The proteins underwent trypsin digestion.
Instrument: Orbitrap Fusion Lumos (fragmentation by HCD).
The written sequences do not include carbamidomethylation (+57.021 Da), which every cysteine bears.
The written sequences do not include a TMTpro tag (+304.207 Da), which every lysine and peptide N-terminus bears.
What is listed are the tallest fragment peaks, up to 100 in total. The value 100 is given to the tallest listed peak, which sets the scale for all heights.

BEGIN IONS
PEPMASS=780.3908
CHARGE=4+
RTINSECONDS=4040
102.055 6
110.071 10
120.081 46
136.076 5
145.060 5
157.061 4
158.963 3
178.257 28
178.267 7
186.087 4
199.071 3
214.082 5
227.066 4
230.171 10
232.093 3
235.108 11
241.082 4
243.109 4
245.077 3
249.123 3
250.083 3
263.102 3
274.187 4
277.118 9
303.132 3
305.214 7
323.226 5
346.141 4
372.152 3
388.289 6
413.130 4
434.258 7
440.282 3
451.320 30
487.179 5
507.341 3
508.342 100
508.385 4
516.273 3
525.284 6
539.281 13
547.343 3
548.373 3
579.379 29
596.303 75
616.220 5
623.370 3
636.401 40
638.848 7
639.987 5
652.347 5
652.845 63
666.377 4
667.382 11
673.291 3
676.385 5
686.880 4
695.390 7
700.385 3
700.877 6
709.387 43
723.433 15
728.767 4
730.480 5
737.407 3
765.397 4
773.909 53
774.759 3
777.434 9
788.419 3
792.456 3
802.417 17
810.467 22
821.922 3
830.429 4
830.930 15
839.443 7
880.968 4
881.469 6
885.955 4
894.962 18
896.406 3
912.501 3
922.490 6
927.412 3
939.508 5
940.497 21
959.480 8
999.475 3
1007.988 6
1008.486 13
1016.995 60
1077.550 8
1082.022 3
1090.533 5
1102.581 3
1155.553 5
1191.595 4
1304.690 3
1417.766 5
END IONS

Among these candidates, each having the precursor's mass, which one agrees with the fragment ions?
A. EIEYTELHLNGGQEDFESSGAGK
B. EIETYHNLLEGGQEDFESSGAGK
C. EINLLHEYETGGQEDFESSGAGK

B, sequence EIETYHNLLEGGQEDFESSGAGK.

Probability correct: 0.99
Ion assignments: 451.32 y1 | 508.34 y2 | 579.38 y3 | 636.40 y4 | 723.43 y5 | 810.47 y6 | 939.51 y7 | 434.26 b1 | 547.34 b2 | 676.39 b3 | 777.43 b4 | 940.50 b5 | 1077.55 b6 | 539.28 b6^2 | 1191.60 b7 | 596.30 b7^2 | 1304.69 b8 | 652.85 b8^2 | 1417.77 b9 | 709.39 b9^2 | 773.91 b10^2 | 802.42 b11^2 | 830.93 b12^2 | 894.96 b13^2 | 959.48 b14^2 | 1017.00 b15^2 | 1090.53 b16^2 | 792.46 y6-H2O | 922.49 b5-H2O | 700.39 b9-H2O^2 | 700.88 b9-NH3^2 | 765.40 b10-NH3^2 | 821.92 b12-H2O^2 | 885.96 b13-H2O^2 | 1007.99 b15-H2O^2 | 1008.49 b15-NH3^2 | 1082.02 b16-NH3^2 | 912.50 a5 | 145.06 int SG | 186.09 int GQ | 214.08 int SSG-H2O | 227.07 int ED-H2O | 232.09 int SSG | 235.11 int DF-CO | 243.11 int GGQ | 245.08 int ED | 249.12 int FE-CO | 263.10 int DF | 277.12 int FE | 303.13 int SSGA | 372.15 int EGGQ | 102.06 immonium E | 110.07 immonium H | 120.08 immonium F | 136.08 immonium Y | 305.21 tag ion